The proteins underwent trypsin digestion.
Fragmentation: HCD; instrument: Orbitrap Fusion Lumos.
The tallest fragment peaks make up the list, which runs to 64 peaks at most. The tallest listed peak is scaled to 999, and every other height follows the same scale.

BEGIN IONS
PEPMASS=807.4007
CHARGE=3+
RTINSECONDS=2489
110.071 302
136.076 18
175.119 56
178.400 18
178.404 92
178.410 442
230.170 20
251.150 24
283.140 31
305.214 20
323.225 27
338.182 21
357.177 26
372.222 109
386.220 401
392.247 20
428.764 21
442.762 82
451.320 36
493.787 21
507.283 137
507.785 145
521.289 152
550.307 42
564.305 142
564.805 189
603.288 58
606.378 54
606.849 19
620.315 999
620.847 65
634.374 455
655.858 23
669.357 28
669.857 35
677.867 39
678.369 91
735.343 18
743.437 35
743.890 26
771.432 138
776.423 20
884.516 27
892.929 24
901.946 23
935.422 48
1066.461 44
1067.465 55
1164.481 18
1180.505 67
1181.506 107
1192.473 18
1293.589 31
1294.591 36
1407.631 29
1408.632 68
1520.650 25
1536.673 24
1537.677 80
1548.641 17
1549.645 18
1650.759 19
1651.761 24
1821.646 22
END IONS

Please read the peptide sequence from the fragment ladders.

The precursor at m/z 807.4007, charge 3+, has a neutral mass of 2419.180 Da.

y ladder, starting at 19.018 for water plus a proton, read from the C-terminus:
y1 175.119: +156.101 = R
y2 338.182: +163.063 = Y
y 620.315: +282.133 = a stretch of undetermined residues
y 735.343: +115.028 = D
y 935.422: +200.079 = a gap (could be A + E, in either order)
y 1066.461: +131.039 = M
y 1180.505: +114.044 = N
y 1293.589: +113.084 = L/I
y 1407.631: +114.042 = N
y 1536.673: +129.042 = E
Gap between the last y ion and the whole peptide (MH+): 883.51 = a stretch of undetermined residues

b ions, from the N-terminus, starting at a proton (1.007):
b1 392.247: +391.240 = S with the terminal +304.21
b2 521.289: +129.042 = E
b3 634.374: +113.085 = L/I
b4 771.432: +137.058 = H
b5 884.516: +113.084 = L/I

So far the sequence reads [TMTpro]-SELHLENLNM<gap 200.079>D<gap 282.133>YR, with masses in place of the unread parts. Mass does not tell L from I, so L stands for either.

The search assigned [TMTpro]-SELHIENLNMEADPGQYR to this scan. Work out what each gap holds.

The gap of 200.079 is EA, calculated 200.080.
The gap of 282.133 is PGQ, calculated 282.133.
Calculated mass 2419.176 Da; observed 2419.180 Da.

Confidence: very strong
Assignments: 110.071 is imm. H, 136.076 is imm. Y, 175.119 is y1, 251.150 is internal LH, 283.140 is internal PGQ, 305.214 is intact tag, 338.182 is y2, 357.177 is internal IEN, 386.220 is b4²⁺, 392.247 is b1, 442.762 is b5²⁺, 507.283 is b6²⁺, 507.785 is b6²⁺ 13C, 521.289 is b2, 564.305 is b7²⁺, 564.805 is b7²⁺ 13C, 603.288 is y5-NH3, 606.378 is a3, 620.315 is y5, 620.847 is b8²⁺, 634.374 is b3, 669.357 is b9-NH3²⁺, 669.857 is b9-NH3²⁺ 13C, 677.867 is b9²⁺, 735.343 is y6, 743.437 is a4, 771.432 is b4, 884.516 is b5, 935.422 is y8, 1066.461 is y9, 1067.465 is y9 13C, 1180.505 is y10, 1293.589 is y11, 1294.591 is y11 13C, 1407.631 is y12, 1536.673 is y13